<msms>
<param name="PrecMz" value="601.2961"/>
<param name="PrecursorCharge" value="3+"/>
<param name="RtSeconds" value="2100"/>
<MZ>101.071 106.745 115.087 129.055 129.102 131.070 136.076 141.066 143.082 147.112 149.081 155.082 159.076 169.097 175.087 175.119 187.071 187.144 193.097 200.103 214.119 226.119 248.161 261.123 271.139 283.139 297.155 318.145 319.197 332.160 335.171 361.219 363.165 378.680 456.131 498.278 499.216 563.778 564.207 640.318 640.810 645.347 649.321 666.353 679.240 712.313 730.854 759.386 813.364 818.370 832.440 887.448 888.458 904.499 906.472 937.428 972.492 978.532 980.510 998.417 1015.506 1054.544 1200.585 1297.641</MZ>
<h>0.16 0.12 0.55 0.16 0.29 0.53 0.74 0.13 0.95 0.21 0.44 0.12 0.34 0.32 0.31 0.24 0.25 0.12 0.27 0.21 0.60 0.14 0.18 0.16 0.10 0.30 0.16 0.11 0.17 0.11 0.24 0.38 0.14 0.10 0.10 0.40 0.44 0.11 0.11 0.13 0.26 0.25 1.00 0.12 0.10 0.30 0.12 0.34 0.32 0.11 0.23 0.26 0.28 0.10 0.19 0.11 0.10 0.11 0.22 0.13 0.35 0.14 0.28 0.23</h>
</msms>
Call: AAAAGYPGQQQNFHSVR 0.99
Mods: none
Theoretical neutral mass: 1800.8656 Da
Precursor error: +0.5 ppm
Organism: Homo sapiens
Order not fixed by the main ion series: A4-G5, G8-Q9, S15-V16
Fragment matches:
| m/z | ion |
|---|---|
| 649.321 | y11(2+) |
| 143.082 | b2 |
| 136.076 | imm Y |
| 214.119 | b3 |
| 115.087 | a2 |
| 498.278 | y4 |
| 361.219 | y3 |
| 1015.506 | y8 |
| 759.386 | y6 |
| 283.139 | int. PGQ |
| 1200.585 | y10 |
| 888.458 | y7 iso1 |
| 640.810 | y11-NH3(2+) |
| 887.448 | y7 |
| 645.347 | y5 |
| 175.119 | y1 |
| 1297.641 | y11 |
| 200.103 | int. AAG |
| 101.071 | imm Q |
| 261.123 | int. YP |
| 363.165 | int. AAGY |
| 640.318 | y11-H2O(2+) |
| 155.082 | int. PG |
| 730.854 | y12(2+) |
| 563.778 | y9-NH3(2+) |
| 318.145 | int. GYP |
| 271.139 | int. AAAG |

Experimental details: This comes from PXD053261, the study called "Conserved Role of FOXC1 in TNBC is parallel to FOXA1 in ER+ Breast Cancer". The sample originates from Homo sapiens. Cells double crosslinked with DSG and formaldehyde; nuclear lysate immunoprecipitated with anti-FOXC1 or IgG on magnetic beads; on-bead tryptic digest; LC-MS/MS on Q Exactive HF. Sample details: strain: BT-549; material: cells (chromatin lysate); health: triple-negative breast cancer; medium: RPMI 1640 with 10% FBS; treatment: anti-FOXC1 pull-down; extract: RIME immunoprecipitation, on-bead tryptic digest. The sample was digested using trypsin. Recorded with HCD fragmentation (instrument: Q Exactive HF).